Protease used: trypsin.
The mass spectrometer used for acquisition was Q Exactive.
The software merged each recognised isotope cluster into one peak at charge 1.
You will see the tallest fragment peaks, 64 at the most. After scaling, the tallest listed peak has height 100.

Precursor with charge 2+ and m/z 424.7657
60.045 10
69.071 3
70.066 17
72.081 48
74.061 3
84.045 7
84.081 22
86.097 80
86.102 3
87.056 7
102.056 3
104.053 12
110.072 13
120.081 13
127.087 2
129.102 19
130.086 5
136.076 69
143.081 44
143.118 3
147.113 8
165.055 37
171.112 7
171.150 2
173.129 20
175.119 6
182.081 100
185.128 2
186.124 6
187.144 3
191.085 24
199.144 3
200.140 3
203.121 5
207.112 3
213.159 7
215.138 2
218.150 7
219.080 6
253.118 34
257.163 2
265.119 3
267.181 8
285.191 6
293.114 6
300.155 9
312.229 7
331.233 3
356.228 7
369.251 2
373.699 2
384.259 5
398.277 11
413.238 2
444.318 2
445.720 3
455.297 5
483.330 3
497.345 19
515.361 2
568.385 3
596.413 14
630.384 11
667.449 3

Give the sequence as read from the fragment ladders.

The precursor at m/z 424.7657 with charge 2+ has a neutral mass of 847.517 Da.

b series | from N-terminus | start H+ (1.007):
b2 186.124: +185.117 = possibly G + K
b3 285.191: +99.067 = V
b4 398.277: +113.086 = L/I
b5 497.345: +99.068 = V
b6 596.413: +99.068 = V
b7 667.449: +71.036 = A
From: last b ion; to: whole peptide (MH+ - H2O); difference: 163.06 = Y

So far the sequence reads {185.117}VLVVAY, with masses in place of the unread parts. I and L are not distinguished.

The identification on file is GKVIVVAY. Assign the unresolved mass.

GK weighs 185.116, for the gap of 185.117.
Its calculated mass is 847.517 Da, and the precursor gives 847.517.

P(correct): 98%
Fragment assignments:
ion	m/z
imm. V	72.08
imm. K-NH3	84.08
imm. L/I	86.10
imm. Y	136.08
internal VA-CO	143.12
internal VA	171.11
internal VV-CO	171.15
y1	182.08
b2	186.12
internal VV	199.14
internal VI	213.16
y2	253.12
b3-H2O	267.18
b3	285.19
internal VIV	312.23
b4	398.28
b5	497.35
b6	596.41
b7	667.45